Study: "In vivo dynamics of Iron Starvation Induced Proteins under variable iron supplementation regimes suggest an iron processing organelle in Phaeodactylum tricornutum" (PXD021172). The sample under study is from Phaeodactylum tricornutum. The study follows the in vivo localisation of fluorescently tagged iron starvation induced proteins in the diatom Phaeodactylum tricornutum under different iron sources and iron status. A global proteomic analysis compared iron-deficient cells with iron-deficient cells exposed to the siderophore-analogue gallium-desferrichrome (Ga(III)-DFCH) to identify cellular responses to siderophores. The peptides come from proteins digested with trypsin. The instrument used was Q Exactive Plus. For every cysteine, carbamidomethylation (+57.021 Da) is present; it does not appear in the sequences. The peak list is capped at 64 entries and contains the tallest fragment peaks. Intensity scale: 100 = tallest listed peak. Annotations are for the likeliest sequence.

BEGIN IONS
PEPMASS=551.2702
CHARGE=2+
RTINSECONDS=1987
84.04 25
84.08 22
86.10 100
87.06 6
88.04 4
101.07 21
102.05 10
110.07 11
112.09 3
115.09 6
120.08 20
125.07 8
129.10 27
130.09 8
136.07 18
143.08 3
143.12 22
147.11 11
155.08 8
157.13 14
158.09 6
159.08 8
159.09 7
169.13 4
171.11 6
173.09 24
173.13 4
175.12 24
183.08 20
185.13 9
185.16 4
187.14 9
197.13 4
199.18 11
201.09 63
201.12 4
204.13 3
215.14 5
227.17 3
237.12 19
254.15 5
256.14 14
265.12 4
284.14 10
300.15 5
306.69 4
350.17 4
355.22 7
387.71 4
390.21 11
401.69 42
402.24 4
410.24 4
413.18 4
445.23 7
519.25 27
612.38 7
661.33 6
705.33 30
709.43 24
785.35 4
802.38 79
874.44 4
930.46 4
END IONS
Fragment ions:
- 175.12: y1
- 390.21: y3
- 519.25: y4
- 705.33: y5
- 802.38: y6
- 401.69: y6 2+
- 201.09: b2
- 300.15: b3
- 158.09: y1-NH3
- 785.35: y6-NH3
- 183.08: b2-H2O
- 102.05: a1
- 173.09: a2
- 413.18: int. PWE
- 84.04: imm E-H2O
- 101.07: imm Q
- 112.09: imm R-NH3
- 159.09: imm W
Interpretation: EAVPWEQSR, probability 0.99
Modifications: none | Share of listed intensity explained: 45% | Source protein: Acetyl-coa carboxylase (ACC1, B7G7S4) | Residues: 1994-2002 | Order not fixed by the main ion series: E1-A2, Q7-S8